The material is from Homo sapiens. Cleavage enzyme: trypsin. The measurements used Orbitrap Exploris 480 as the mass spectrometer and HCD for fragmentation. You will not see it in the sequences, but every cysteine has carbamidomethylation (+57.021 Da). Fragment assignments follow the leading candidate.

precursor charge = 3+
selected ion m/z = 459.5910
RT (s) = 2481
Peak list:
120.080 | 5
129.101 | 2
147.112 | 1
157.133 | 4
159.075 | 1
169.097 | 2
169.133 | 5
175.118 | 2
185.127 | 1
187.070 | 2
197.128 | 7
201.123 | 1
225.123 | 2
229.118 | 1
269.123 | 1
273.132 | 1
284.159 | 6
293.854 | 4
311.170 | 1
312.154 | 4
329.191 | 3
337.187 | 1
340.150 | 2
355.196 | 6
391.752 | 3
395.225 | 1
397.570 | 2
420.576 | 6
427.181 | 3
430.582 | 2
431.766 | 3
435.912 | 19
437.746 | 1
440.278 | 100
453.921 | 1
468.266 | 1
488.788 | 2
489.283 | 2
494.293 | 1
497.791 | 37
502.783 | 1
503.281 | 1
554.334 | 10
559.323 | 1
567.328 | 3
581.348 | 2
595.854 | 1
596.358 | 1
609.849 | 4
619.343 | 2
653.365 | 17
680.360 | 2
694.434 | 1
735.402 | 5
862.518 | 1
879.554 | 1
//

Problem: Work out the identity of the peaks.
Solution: internal AL-28 157.133; a2 159.075; internal PA 169.097; internal T[Dehydrated]L-28 169.133; y1 175.118; internal AL 185.127; b2 187.070; internal T[Dehydrated]L 197.128; internal LD-28 201.123; internal LD 229.118; internal DT[Dehydrated]L 312.154; y3 329.191; y7(2+) 391.752; y11(3+) 397.570; internal DT[Dehydrated]LD 427.181; y8-17(2+) 431.766; y12(3+) 435.912; y8(2+) 440.278; parent-17(3+) 453.921; y4-17 468.266; y9-18(2+) 488.788; y9-17(2+) 489.283; y9(2+) 497.791; y10(2+) 554.334; y5-17 581.348; y11(2+) 595.854; y11(2+) 13C 596.358; y12(2+) 653.365; y6-17 694.434; y8-17 862.518; y8 879.554

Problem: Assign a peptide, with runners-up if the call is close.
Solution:
1. ADT[Dehydrated]LDPALLRPGR (prob. 0.90)